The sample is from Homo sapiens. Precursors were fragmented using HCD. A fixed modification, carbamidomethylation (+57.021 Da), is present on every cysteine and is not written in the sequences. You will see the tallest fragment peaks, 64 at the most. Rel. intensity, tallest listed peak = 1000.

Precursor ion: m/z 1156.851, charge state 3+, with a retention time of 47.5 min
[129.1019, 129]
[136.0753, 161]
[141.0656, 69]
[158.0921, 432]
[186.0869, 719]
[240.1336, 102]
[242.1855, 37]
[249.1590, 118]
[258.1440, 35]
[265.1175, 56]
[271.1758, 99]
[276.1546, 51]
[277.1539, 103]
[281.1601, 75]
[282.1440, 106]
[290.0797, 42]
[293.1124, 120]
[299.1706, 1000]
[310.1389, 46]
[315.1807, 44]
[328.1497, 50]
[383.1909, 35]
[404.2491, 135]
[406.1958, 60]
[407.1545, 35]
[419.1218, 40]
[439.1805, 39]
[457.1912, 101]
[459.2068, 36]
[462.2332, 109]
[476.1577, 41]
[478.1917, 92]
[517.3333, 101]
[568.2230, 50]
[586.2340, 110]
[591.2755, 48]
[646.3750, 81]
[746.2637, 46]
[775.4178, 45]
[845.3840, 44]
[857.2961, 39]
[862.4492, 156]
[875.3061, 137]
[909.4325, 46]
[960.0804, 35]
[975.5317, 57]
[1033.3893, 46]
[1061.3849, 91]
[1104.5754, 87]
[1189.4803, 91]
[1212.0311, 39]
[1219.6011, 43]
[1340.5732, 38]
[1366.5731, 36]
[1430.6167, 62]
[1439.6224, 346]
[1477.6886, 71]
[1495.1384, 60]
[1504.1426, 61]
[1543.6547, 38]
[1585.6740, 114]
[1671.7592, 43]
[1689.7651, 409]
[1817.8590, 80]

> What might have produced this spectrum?
NAIYEPTEEECEWKPDEEDEISEELKEK
Conf.: confident, 99%

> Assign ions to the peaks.
299.17 is b3+ | 186.09 is b2+ | 158.09 is a2+ | 1689.77 is y14+ | 1439.62 is y23++ | 136.08 is imm Y | 862.45 is y7+ | 404.25 is y3+ | 129.10 is y1-H2O+ | 293.11 is internal YE | 249.16 is internal IY-CO | 1585.67 is y25++ | 586.23 is internal PTEEE | 462.23 is b4+ | 282.14 is b3-NH3+ | 277.15 is internal IY | 517.33 is y4+ | 457.19 is internal EPTE | 271.18 is a3+ | 1104.58 is y9+ | 646.38 is y5+ | 1817.86 is y15+ | 281.16 is b3-H2O+ | 1477.69 is y12+ | 1430.62 is y23-H2O++ | 1504.14 is y24++ | 1495.14 is y24-H2O++ | 406.20 is internal IYE | 975.53 is y8+ | 265.12 is internal YE-CO | 276.15 is y2+ | 328.15 is internal EPT | 591.28 is b5+ | 746.26 is internal PTEEEC | 310.14 is internal EPT-H2O | 909.43 is y15++ | 775.42 is y6+ | 315.18 is y5-NH3++ | 845.38 is y14++ | 1671.76 is y14-H2O+ | 1219.60 is y10+ | 290.08 is internal EC | 476.16 is internal CEW | 419.12 is internal EEC | 1340.57 is y21++ | 242.19 is internal LK | 459.21 is internal EISE | 258.14 is y2-H2O+